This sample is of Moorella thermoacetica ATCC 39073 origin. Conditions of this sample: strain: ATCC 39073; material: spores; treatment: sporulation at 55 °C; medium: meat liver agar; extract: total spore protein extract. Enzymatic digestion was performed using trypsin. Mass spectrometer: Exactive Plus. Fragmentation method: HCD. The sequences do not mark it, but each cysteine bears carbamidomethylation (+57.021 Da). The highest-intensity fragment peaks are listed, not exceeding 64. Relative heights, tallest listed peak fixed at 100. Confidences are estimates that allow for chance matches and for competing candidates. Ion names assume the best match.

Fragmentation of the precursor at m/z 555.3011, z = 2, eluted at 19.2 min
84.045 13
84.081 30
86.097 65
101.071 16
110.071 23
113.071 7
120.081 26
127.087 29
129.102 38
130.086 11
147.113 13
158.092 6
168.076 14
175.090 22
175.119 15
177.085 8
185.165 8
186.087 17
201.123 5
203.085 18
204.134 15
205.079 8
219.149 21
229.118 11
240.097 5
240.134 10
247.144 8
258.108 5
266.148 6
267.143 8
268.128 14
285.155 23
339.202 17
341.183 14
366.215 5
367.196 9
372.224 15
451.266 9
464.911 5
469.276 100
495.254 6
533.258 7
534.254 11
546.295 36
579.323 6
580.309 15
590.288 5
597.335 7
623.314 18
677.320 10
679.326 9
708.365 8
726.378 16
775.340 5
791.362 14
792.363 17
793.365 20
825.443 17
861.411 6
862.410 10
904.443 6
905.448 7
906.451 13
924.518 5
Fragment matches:
- imm E-H2O, 84.045
- imm K-NH3, 84.081
- a1, 101.071
- y1-H2O, 129.102
- y1-NH3, 130.086
- y1, 147.113
- a2, 158.092
- b2-H2O, 168.076
- b2, 186.087
- internal-VE-CO, 201.123
- y2, 204.134
- internal-VE, 229.118
- internal-EQ-H2O, 240.097
- internal-EQ, 258.108
- internal-PPA, 266.148
- b3-H2O, 267.143
- b3-NH3, 268.128
- b3, 285.155
- b4-H2O, 366.215
- b4-NH3, 367.196
- y4, 372.224
- y5, 469.276
- b5-H2O, 495.254
- precursor-H2O^2+, 546.295
- y6-NH3, 580.309
- y6, 597.335
- b6-H2O, 623.314
- y7-H2O, 708.365
- y7, 726.378
- y8, 825.443
- y9, 924.518
Match: QGVVEQPPAGK
P(correct): 99%
Modified residues: none; Molecular formula: C48H80N14O16; Theoretical neutral mass: 1108.5877 Da; Error: -0.0 ppm; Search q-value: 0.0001; Measured neutral mass: 1108.588 Da